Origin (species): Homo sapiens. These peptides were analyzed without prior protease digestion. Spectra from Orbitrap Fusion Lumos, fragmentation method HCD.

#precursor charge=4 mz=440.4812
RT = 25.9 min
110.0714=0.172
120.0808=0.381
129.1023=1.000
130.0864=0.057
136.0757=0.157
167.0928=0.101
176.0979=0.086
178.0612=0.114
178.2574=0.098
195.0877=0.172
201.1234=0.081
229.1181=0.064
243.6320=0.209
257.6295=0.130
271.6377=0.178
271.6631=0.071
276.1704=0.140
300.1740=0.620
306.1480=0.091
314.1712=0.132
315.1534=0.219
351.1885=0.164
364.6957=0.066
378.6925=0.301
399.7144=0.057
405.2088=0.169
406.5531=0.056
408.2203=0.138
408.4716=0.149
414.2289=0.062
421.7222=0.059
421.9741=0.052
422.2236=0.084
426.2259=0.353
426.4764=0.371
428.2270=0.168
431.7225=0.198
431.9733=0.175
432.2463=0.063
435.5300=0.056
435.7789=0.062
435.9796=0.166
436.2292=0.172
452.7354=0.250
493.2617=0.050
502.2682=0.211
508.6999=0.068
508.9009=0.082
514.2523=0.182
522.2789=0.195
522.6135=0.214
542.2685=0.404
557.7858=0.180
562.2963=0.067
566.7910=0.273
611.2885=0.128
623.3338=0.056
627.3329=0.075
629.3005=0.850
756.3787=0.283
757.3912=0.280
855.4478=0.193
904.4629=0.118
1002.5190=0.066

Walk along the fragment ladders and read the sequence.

Given a precursor m/z of 440.4812 and a charge of 4+, the neutral mass equals 1757.896 Da.

y ions read from the C-terminal end; the starting point is water plus a proton (19.018):
y? 405.2088: +386.1910 = unidentified residues
y? 542.2685: +137.0597 = H
y? 629.3005: +87.0320 = S
y? 757.3912: +128.0907 = K
y? 904.4629: +147.0717 = F
MH+ - last y ion: 854.44 = unidentified residues

b-ion ladder, read starting at the N-terminus, from a single proton (1.007):
b2 195.0877: +194.0804 = a gap, perhaps G + H
b3 351.1885: +156.1008 = R
b4 514.2523: +163.0638 = Y
b5 627.3329: +113.0806 = L/I
b6 756.3787: +129.0458 = E
b7 855.4478: +99.0691 = V
b8 1002.5190: +147.0712 = F

Reading, N- to C-terminus: {194.0804}RYLEVFKSH{386.1910} (unresolved stretches are given as masses). L = Leu or Ile.

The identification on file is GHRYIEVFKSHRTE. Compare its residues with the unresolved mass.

Gap 194.0804 -> GH (194.080)
Gap 386.1910 -> RTE (386.191)
Calculated mass 1757.896 Da; observed 1757.896 Da.

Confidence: 0.99
Fragment annotation:
| m/z | ion |
|---|---|
| 110.0714 | immonium H |
| 120.0808 | immonium F |
| 136.0757 | immonium Y |
| 167.0928 | a2 |
| 176.0979 | b3++ |
| 195.0877 | b2 |
| 201.1234 | int EV-CO |
| 229.1181 | int EV |
| 257.6295 | b4++ |
| 271.6377 | y4++ |
| 276.1704 | int FK |
| 306.1480 | y5-H2O++ |
| 314.1712 | b5++ |
| 315.1534 | y5++ |
| 351.1885 | b3 |
| 378.6925 | b6++ |
| 405.2088 | y3 |
| 406.5531 | b10+++ |
| 426.2259 | y13++++ |
| 426.4764 | y13++++ isotope |
| 428.2270 | b7++ |
| 435.9796 | p-H2O++++ |
| 436.2292 | p-NH3++++ |
| 452.7354 | y7++ |
| 493.2617 | y8-H2O++ |
| 502.2682 | y8++ |
| 514.2523 | b4 |
| 522.2789 | y12+++ |
| 522.6135 | y12+++ isotope |
| 542.2685 | y4 |
| 557.7858 | y9-H2O++ |
| 562.2963 | int RYIE |
| 566.7910 | y9++ |
| 611.2885 | y5-H2O |
| 623.3338 | y10++ |
| 627.3329 | b5 |
| 629.3005 | y5 |
| 756.3787 | b6 |
| 757.3912 | y6 |
| 855.4478 | b7 |
| 904.4629 | y7 |
| 1002.5190 | b8 |